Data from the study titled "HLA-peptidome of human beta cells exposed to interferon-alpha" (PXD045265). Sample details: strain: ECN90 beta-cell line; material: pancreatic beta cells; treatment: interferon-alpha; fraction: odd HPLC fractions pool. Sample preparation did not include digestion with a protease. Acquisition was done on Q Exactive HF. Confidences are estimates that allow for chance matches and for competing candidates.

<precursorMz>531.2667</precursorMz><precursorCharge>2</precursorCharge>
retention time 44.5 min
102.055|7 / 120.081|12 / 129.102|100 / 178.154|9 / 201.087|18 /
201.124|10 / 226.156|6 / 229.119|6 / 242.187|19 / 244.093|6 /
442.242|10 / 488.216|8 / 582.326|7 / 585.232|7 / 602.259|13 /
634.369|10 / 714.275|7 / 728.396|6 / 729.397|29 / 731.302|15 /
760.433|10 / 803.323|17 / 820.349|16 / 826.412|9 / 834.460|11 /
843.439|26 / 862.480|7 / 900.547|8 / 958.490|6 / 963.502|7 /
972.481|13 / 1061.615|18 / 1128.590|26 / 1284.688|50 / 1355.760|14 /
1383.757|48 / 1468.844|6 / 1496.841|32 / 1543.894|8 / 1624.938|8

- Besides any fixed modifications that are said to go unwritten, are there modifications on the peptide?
  The answer is no.

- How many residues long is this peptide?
  9 amino acid residues.

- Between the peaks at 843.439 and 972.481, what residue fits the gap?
  Observed difference: 129.042. Matching residue: glutamate (E). Residue mass: 129.043.

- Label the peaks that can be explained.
  820.349 y7; 242.187 b2; 582.326 b5; 729.397 b6; 843.439 b7; 972.481 b8; 201.087 y2-H2O; 803.323 y7-NH3; 826.412 b7-NH3; 488.216 int(PENF); 602.259 int(PENFN); 731.302 int(PENFNE); 102.055 immonium E; 120.081 immonium F

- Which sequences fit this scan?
  KLPENFNEA (near certain, 99%)

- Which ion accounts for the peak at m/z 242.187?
  At m/z 242.187 the ion is b2, which denotes the first 2 residues (KL), charge 1+.

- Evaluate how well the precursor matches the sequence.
  The calculated m/z equals 531.2667; accordingly, the error equals -0.1 ppm.

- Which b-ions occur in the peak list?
  b2, b5, b6, b7 and b8.